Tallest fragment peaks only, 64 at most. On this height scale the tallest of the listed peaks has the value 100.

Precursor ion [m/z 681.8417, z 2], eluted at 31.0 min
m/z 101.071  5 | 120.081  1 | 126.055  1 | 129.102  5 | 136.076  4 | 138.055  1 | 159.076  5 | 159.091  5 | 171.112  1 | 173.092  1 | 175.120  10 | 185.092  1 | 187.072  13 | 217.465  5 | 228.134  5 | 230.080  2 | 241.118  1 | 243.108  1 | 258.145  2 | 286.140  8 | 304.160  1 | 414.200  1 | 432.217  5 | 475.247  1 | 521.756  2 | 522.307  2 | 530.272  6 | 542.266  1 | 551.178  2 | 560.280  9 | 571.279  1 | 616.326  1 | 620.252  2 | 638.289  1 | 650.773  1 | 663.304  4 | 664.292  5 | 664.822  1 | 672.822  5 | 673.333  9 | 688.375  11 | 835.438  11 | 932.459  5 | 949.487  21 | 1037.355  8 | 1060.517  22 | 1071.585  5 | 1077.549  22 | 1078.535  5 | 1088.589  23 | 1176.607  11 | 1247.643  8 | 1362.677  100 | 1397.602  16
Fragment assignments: 101.071 = imm Q, 120.081 = imm F, 159.076 = a2, 171.112 = internal-AV, 175.120 = y1, 187.072 = b2, 228.134 = internal-VQ, 243.108 = internal-QN, 258.145 = a3, 286.140 = b3, 304.160 = y2, 414.200 = b4, 432.217 = y3, 475.247 = y7++, 521.756 = b9-NH3++, 530.272 = b9++, 542.266 = y4-H2O, 560.280 = y4, 673.333 = precursor-NH3++, 688.375 = y5, 835.438 = y6, 932.459 = y7-NH3, 949.487 = y7, 1060.517 = y8-NH3, 1077.549 = y8, 1176.607 = y9, 1247.643 = y10, 1362.677 = precursor
Interpretation: DAVQNFKQQER (99%)
Mods: none
Molecular formula: C57H91N19O20
Mass error: +0.1 ppm
Share of listed intensity explained: 73%
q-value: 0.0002
Source protein: Dynein axonemal heavy chain 9 (DNAH9, Q9NYC9)
Organism: Homo sapiens
Measured neutral mass: 1361.669 Da
Stretches of unproven order: none

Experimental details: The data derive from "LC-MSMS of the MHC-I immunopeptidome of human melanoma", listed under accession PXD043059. Species of origin: Homo sapiens. Conditions of this sample: extract: MHC class I immunoprecipitated peptides. No enzymatic digestion preceded the measurement of these peptides. Instrument for these spectra: orbitrap.